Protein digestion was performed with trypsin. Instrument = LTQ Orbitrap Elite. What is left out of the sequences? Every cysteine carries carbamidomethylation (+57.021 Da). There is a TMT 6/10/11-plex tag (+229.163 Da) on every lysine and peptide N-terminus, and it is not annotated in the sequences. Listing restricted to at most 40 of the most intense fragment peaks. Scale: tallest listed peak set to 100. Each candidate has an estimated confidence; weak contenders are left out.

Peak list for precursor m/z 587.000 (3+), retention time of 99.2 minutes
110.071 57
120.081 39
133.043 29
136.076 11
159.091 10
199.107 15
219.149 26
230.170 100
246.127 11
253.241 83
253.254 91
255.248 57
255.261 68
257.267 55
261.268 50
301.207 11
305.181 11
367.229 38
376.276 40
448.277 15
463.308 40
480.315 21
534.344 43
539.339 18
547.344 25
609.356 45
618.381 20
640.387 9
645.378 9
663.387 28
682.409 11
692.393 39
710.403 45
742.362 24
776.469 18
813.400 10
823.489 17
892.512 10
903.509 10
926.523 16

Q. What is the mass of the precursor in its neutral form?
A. Applying (m/z − 1.00728) × 3 yields 1757.978 Da.

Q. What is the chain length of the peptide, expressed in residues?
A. Length: 11 residues.

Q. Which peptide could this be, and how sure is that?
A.
#1 HLETLCLEASK (prob. 0.99)

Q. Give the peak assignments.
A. 110.071 immonium H | 133.043 immonium C(cam) | 230.170 cleaved tag | 305.181 b3(2+) | 367.229 b1 | 376.276 y1 | 463.308 y2 | 480.315 b2 | 534.344 y3 | 609.356 b3 | 645.378 y4-H2O | 663.387 y4 | 682.409 a4 | 692.393 b4-H2O | 710.403 b4 | 776.469 y5 | 823.489 b5

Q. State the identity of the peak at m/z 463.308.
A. The ion observed at m/z 463.308 is y2. It represents the last 2 residues (SK), charge 1+.